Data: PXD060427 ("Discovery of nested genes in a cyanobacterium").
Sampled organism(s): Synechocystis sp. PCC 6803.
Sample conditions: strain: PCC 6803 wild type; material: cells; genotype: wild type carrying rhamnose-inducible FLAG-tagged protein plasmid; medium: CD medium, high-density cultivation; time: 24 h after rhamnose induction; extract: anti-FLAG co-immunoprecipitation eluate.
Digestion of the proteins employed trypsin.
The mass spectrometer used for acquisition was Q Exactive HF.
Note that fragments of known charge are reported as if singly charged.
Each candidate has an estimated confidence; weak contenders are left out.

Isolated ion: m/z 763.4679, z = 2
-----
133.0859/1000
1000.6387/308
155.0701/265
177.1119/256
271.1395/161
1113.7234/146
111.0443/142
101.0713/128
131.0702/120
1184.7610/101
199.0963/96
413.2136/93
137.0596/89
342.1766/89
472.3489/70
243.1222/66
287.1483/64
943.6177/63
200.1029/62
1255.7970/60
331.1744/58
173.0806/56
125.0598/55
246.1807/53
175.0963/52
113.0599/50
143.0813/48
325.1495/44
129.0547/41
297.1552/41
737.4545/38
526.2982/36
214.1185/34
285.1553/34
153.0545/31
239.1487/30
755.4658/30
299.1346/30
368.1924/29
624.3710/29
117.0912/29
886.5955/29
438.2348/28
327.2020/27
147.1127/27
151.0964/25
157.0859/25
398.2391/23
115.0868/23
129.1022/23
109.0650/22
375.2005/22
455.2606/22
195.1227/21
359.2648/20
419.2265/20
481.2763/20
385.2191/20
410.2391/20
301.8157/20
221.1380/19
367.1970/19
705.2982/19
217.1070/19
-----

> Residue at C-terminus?
That is lysine (K).

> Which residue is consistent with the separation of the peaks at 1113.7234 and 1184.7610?
A difference of 71.0376 is observed; it matches alanine (A), residue mass 71.0371.

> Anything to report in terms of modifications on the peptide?
No, nothing to report.

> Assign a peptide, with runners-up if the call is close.
AAQAALGGTLTVLIVK
Est. probability: 0.99

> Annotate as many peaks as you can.
Imm-Q: 101.0713
a2: 115.0868
y1-H2O: 129.1022
b2: 143.0813
y1: 147.1127
y2: 246.1807
b3: 271.1395
b4-NH3: 325.1495
b4: 342.1766
y3: 359.2648
a5: 385.2191
b5: 413.2136
y4: 472.3489
b6: 526.2982
y8: 886.5955
y9: 943.6177
y10: 1000.6387
y11: 1113.7234
y12: 1184.7610
y13: 1255.7970

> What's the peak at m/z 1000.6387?
m/z 1000.6387 is identified as y10, representing the last 10 residues (GGTLTVLIVK), charge 1+.

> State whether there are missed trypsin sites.
No.